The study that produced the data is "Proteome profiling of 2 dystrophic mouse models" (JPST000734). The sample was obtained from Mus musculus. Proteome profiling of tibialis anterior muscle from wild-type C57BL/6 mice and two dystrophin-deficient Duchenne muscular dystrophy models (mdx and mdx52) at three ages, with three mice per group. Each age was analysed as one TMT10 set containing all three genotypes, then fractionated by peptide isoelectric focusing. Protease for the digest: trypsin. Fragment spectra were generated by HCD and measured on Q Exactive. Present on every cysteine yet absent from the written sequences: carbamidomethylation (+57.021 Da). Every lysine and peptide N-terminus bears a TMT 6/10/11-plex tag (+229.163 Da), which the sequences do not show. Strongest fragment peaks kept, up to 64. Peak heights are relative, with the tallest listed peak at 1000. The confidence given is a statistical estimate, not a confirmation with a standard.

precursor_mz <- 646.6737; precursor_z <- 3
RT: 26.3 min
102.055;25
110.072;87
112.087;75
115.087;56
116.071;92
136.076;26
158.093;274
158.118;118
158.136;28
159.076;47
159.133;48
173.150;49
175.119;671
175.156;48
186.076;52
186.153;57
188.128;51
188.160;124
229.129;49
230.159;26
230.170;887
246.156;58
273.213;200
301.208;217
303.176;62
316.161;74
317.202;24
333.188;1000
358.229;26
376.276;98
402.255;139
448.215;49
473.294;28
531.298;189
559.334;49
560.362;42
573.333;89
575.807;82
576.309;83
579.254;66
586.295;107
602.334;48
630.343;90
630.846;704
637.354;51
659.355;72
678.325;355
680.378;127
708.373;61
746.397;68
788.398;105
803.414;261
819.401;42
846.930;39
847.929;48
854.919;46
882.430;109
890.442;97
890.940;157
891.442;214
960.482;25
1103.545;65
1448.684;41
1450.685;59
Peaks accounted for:
imm. E	102.055
imm. R-NH3	112.087
y1-NH3	158.093
int SA	159.076
y1	175.119
y2-NH3	229.129
cleaved tag	230.170
y2	246.156
a1	273.213
b1	301.208
y3-NH3	316.161
y3	333.188
b2	402.255
y4	448.215
int KD	473.294
b3	531.298
b6^2+	573.333
y8^2+	575.807
y8^2+ iso1	576.309
y5	579.254
int EKD	602.334
b7^2+	630.846
b4	659.355
y6	678.325
b8^2+	680.378
b5	788.398
b10^2+	803.414
y12^2+	819.401
b11^2+	846.930
ID: ATEQEKDVMDSAR (confidence 99%)
Chemical formula: C74[13C]8H138N20[15N]2O29S | Calculated mass: 1936.9930 Da | Precursor mass error: +3.2 ppm | Cleavages seen: 12 of 12 | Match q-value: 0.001 | Protein's organism: Mus musculus | Residues the ladder does not order: none